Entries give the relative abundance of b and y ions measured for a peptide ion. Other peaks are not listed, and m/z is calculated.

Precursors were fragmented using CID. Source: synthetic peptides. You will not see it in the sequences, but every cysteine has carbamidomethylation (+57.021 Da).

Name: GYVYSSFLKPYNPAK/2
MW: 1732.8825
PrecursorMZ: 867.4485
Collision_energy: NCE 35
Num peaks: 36
315.203 12 y3+
320.160 7 b3+
409.232 1 y7++
429.246 5 y4+
465.774 1 y8++
483.224 2 b4+
523.271 1 b9++
539.308 1 y9++
570.256 3 b5+
582.824 4 y10++
592.309 3 y5+
626.340 10 y11++
653.329 1 b11++
657.288 2 b6+
689.362 100 y6+
707.872 40 y12++
710.351 2 b12++
757.406 25 y13++
758.877 6 b13++
794.396 2 b14++
804.356 8 b7+
817.457 42 y7+
838.938 3 y14++
917.440 17 b8+
930.541 24 y8+
1045.535 5 b9+
1077.609 19 y9+
1142.588 2 b10+
1164.641 20 y10+
1251.673 25 y11+
1305.651 5 b11+
1414.737 13 y12+
1419.694 23 b12+
1513.805 2 y13+
1516.747 1 b13+
1587.784 6 b14+

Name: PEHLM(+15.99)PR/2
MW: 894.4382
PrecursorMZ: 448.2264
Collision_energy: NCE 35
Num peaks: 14
175.119 4 y1+
227.103 11 b2+
272.172 22 y2+
335.179 100 y5++
361.171 3 b6++
364.162 10 b3+
399.700 9 y6++
419.207 29 y3+
477.246 9 b4+
532.291 17 y4+
624.281 14 b5+
669.350 28 y5+
721.334 1 b6+
798.393 6 y6+

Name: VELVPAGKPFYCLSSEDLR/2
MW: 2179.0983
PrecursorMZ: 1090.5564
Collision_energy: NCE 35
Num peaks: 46
342.202 6 b3+
403.230 1 y3+
441.271 2 b4+
446.269 1 b9++
532.273 1 y4+
538.324 1 b5+
601.334 1 b11++
609.361 1 b6+
619.305 2 y5+
645.295 1 y10++
666.382 1 b7+
681.350 1 b12++
693.822 2 y11++
706.337 4 y6+
757.869 2 y12++
781.408 1 b14++
786.380 4 y13++
794.477 2 b8+
819.421 3 y7+
821.898 1 y14++
824.924 1 b15++
870.425 100 y15++
889.445 1 b16++
891.530 1 b9+
919.959 12 y16++
976.501 16 y17++
979.451 6 y8+
1003.501 1 b18++
1038.598 1 b10+
1041.022 2 y18++
1142.515 5 y9+
1201.662 1 b11+
1289.583 3 y10+
1361.692 1 b12+
1386.636 89 y11+
1474.776 1 b13+
1514.731 4 y12+
1561.808 1 b14+
1571.752 7 y13+
1642.789 3 y14+
1648.840 1 b15+
1739.842 44 y15+
1777.883 1 b16+
1838.911 1 y16+
1892.910 9 b17+
1951.995 1 y17+

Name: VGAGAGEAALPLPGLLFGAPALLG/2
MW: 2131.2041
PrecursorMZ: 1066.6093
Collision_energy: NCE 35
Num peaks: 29
356.193 1 b5+
413.214 1 b6+
470.297 25 y5+
541.334 3 y6+
542.257 3 b7+
598.356 7 y7+
613.294 4 b8+
684.331 22 b9+
745.424 11 y8+
797.415 100 b10+
858.508 9 y9+
894.468 5 b11+
971.592 1 y10+
1007.552 84 b12+
1104.605 1 b13+
1125.667 72 y12+
1161.626 2 b14+
1238.751 3 y13+
1274.710 10 b15+
1335.803 93 y14+
1387.794 17 b16+
1448.888 18 y15+
1519.925 4 y16+
1534.863 15 b17+
1590.962 2 y17+
1591.884 9 b18+
1662.921 60 b19+
1777.026 1 y19+
1831.011 2 b21+

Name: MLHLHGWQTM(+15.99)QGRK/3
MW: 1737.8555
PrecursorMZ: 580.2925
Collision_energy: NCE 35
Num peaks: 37
180.621 1 y3++
245.132 6 b2+
248.141 2 b4++
303.214 1 y2+
316.671 5 b5++
318.168 2 y5++
345.181 1 b6++
360.235 8 y3+
368.692 6 y6++
382.191 33 b3+
432.721 5 y7++
438.221 9 b7++
488.294 20 y4+
495.275 18 b4+
502.250 27 b8++
525.761 9 y8++
552.774 36 b9++
554.272 42 y9++
622.801 99 y10++
626.292 7 b10++
632.334 15 b5+
635.329 8 y5+
679.343 85 y11++
689.355 9 b6+
690.321 7 b11++
736.377 20 y6+
747.873 100 y12++
796.882 9 b13++
804.415 22 y13++
864.436 7 y7+
875.435 6 b7+
1003.493 4 b8+
1050.515 1 y8+
1104.541 1 b9+
1107.536 2 y9+
1244.595 1 y10+
1251.576 1 b10+

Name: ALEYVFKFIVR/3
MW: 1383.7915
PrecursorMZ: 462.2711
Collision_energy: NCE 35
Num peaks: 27
175.119 1 y1+
185.128 7 b2+
194.139 1 y3++
267.674 1 y4++
274.187 1 y2+
314.171 1 b3+
331.721 1 y5++
387.271 1 y3+
405.255 1 y6++
426.237 3 b7++
454.789 2 y7++
477.234 1 b4+
499.771 1 b8++
534.340 4 y4+
536.321 10 y8++
556.313 1 b9++
576.303 1 b5+
600.842 100 y9++
605.847 1 b10++
657.384 7 y10++
662.435 1 y5+
723.371 1 b6+
809.503 1 y6+
851.466 1 b7+
908.572 1 y7+
998.535 1 b8+
1111.619 1 b9+

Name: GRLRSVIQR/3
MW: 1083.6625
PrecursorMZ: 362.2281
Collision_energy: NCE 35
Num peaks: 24
152.092 2 y2++
164.111 1 b3++
175.119 54 y1+
208.634 12 y3++
214.130 15 b2+
242.161 57 b4++
258.169 3 y4++
285.677 28 b5++
303.178 68 y2+
327.214 15 b3+
335.211 29 b6++
379.735 13 y6++
391.753 62 b7++
416.262 100 y3+
436.277 73 y7++
455.783 52 b8++
483.315 3 b4+
515.330 34 y4+
570.347 2 b5+
602.362 26 y5+
669.415 2 b6+
758.463 1 y6+
782.500 1 b7+
910.558 1 b8+

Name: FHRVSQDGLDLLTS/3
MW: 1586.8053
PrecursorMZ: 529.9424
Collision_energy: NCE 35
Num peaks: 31
207.098 8 y2+
221.121 1 b3++
270.656 1 b4++
285.135 2 b2+
314.172 1 b5++
320.182 1 y3+
378.201 2 b6++
433.266 1 y4+
435.714 5 b7++
441.236 1 b3+
464.225 2 b8++
520.767 12 b9++
540.304 1 b4+
548.293 1 y5+
578.281 18 b10++
627.336 1 b5+
634.823 14 b11++
652.346 1 y12++
661.377 1 y6+
691.365 100 b12++
718.398 1 y7+
741.889 62 b13++
755.395 1 b6+
833.425 1 y8+
870.422 1 b7+
927.443 1 b8+
961.484 1 y9+
1040.527 1 b9+
1048.516 1 y10+
1155.554 1 b10+
1268.638 1 b11+

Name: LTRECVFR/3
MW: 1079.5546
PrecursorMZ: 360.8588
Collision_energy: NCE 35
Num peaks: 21
161.597 1 y2++
175.119 1 y1+
186.124 1 b3++
211.132 1 y3++
215.139 5 b2+
250.645 1 b4++
291.147 1 y4++
322.187 22 y2+
330.660 5 b5++
355.668 1 y5++
371.240 2 b3+
380.195 2 b6++
421.256 9 y3+
433.719 42 y6++
453.729 1 b7++
484.243 100 y7++
500.283 2 b4+
581.286 1 y4+
660.313 2 b5+
710.329 1 y5+
759.382 1 b6+

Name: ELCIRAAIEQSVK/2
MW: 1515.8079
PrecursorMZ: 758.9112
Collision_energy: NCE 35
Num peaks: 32
243.134 2 b2+
246.181 5 y2+
333.213 10 y3+
352.203 1 y6++
372.197 1 b6++
403.165 6 b3+
423.240 1 y8++
461.272 18 y4+
464.258 2 b8++
501.291 1 y9++
516.249 2 b4+
590.314 20 y5+
592.808 3 b10++
636.324 12 b11++
637.848 13 y11++
672.350 13 b5+
685.858 15 b12++
694.390 100 y12++
703.398 14 y6+
743.387 13 b6+
774.436 7 y7+
814.424 24 b7+
845.473 14 y8+
927.508 60 b8+
1001.574 8 y9+
1056.551 71 b9+
1114.658 6 y10+
1184.609 27 b10+
1271.641 22 b11+
1274.688 4 y11+
1370.710 47 b12+
1387.773 1 y12+

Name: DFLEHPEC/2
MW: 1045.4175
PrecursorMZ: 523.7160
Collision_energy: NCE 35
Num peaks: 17
179.048 9 y1+
263.103 46 b2+
308.091 1 y2+
336.126 1 y5++
370.174 1 b6++
376.187 17 b3+
392.668 8 y6++
405.144 16 y3+
466.203 5 y7++
505.229 14 b4+
542.203 17 y4+
642.288 15 b5+
671.245 55 y5+
739.341 1 b6+
784.329 100 y6+
868.384 20 b7+
931.398 1 y7+

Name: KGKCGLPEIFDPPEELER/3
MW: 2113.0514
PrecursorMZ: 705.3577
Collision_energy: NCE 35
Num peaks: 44
266.139 1 b5++
304.162 1 y2+
314.219 1 b3+
338.169 1 y5++
371.207 1 b7++
386.695 10 y6++
417.246 2 y3+
435.222 62 y7++
435.729 30 b8++
474.249 1 b4+
492.271 18 b9++
492.735 18 y8++
531.271 1 b5+
546.288 4 y4+
565.805 16 b10++
566.269 12 y9++
622.812 3 y10++
623.318 95 b11++
644.355 12 b6+
671.845 10 b12++
675.331 7 y5+
687.333 16 y11++
720.371 1 b13++
735.859 4 y12++
741.408 1 b7+
772.384 22 y6+
784.893 1 b14++
792.401 2 y13++
820.912 1 y14++
849.414 2 b15++
869.436 100 y7+
870.450 45 b8+
900.927 1 y15++
970.477 3 b17++
983.534 7 b9+
984.463 21 y8+
993.485 9 y17++
1130.603 5 b10+
1131.532 11 y9+
1244.616 1 y10+
1245.630 27 b11+
1373.658 1 y11+
1470.711 1 y12+
1583.795 1 y13+